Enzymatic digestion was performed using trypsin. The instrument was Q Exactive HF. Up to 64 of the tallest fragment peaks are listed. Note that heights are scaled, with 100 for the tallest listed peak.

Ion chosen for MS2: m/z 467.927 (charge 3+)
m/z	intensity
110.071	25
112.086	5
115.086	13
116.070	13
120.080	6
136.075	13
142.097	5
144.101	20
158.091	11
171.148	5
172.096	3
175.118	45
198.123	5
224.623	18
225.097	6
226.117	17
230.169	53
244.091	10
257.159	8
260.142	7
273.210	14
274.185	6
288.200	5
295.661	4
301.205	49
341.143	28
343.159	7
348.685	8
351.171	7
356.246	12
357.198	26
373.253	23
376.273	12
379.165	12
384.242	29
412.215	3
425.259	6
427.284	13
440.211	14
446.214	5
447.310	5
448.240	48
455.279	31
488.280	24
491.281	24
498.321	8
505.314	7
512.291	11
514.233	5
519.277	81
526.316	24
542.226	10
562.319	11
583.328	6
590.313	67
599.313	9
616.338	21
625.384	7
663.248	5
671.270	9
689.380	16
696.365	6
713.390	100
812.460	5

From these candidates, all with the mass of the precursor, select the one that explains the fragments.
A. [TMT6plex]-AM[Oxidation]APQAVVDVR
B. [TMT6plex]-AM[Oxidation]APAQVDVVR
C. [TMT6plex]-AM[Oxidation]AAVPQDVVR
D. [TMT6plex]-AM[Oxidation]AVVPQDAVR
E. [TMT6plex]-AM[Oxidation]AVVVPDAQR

C.

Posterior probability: 0.99
Assignments: y1 at 175.12, y2 at 274.19, y3 at 373.25, y4 at 488.28, y5 at 616.34, y6 at 713.39, y6^2 at 357.20, y7 at 812.46, b1 at 301.21, b2 at 448.24, b3 at 519.28, b4 at 590.31, b5 at 689.38, y1-17 at 158.09, y2-17 at 257.16, y5-17 at 599.31, y6-17 at 696.37, y6-17^2 at 348.69, b2-64 at 384.24, b3-64 at 455.28, b4-64 at 526.32, b5-64 at 625.38, a1 at 273.21, a3 at 491.28, a4 at 562.32, internal-PQ-28 at 198.12, internal-PQ at 226.12, internal-QD at 244.09, internal-PQD at 341.14, internal-QDV at 343.16, internal-VPQD at 440.21, imm R-17 at 112.09, intact tag at 230.17